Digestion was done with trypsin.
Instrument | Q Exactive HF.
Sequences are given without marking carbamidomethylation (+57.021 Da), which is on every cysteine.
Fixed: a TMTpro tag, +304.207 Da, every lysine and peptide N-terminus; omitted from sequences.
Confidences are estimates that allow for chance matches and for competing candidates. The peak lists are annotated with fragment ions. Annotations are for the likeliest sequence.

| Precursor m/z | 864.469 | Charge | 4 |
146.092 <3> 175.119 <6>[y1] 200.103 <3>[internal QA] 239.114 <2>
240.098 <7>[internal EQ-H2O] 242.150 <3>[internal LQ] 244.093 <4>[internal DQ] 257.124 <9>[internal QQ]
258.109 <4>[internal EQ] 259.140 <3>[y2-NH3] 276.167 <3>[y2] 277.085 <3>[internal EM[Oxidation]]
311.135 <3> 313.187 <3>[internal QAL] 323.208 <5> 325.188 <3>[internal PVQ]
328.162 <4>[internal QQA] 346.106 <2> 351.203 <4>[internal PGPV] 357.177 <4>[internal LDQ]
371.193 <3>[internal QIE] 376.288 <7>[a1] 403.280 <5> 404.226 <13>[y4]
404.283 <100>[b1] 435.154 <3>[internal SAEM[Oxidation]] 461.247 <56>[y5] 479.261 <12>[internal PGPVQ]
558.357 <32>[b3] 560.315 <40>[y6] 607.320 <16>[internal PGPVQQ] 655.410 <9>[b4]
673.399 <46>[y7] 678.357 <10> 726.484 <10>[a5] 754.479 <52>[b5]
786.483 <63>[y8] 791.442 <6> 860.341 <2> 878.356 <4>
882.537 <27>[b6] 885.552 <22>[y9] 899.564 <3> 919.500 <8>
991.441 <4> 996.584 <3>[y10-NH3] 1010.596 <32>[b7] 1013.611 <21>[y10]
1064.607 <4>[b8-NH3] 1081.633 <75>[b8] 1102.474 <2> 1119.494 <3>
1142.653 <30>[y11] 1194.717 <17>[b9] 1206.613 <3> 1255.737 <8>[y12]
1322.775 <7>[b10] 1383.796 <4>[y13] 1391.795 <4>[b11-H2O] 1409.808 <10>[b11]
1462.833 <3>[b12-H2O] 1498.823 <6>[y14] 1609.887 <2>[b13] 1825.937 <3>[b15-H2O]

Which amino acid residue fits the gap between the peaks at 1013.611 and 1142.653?
They sit 129.042 apart, and that matches glutamate (E) (residue mass 129.043).

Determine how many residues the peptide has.
30 amino acid residues.

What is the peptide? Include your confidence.
VPGPVQQALQSAEM[Oxidation]SLDQIEQVILVGGATR
Estimated confidence: 99%

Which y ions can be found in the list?
y1, y2, y4, y5, y6, y7, y8, y9, y10, y11, y12, y13 and y14.